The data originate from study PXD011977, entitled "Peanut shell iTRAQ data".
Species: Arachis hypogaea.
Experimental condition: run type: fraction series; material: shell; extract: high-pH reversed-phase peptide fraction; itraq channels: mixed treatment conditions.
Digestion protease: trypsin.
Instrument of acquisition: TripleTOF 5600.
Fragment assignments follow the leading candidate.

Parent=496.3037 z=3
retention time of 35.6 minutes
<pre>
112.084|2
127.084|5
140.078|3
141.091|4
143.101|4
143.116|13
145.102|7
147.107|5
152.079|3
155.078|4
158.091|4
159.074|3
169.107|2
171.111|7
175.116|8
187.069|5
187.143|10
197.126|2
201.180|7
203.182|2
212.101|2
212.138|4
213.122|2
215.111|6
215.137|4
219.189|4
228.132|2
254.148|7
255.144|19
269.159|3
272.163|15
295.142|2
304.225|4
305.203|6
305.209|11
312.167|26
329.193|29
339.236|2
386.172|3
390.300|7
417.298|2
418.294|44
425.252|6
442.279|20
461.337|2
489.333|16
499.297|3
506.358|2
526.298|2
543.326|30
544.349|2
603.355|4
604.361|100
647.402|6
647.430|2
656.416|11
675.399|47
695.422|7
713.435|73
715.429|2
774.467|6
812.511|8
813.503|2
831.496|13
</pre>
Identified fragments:
ion	m/z
y1	175.12
y3	329.19
y4	442.28
y5	543.33
y5^2+	272.16
y6	656.42
y7	713.44
y8	812.51
b1	418.29
b2	489.33
b3	604.36
b4	675.40
b5	774.47
b6	831.50
y1-NH3	158.09
y2-NH3	255.14
y3-NH3	312.17
y4-NH3	425.25
y5-NH3	526.30
y7-H2O	695.42
a1	390.30
a2	461.34
a4	647.40
Putative peptide: (+304.21)-LADAVGLTLGPR
Assignment confidence: 0.99
Not ruled out: none found
Matched intensity: 75%; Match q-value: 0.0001; Neutral mass: 1485.889 Da; Order taken from the database: G10-P11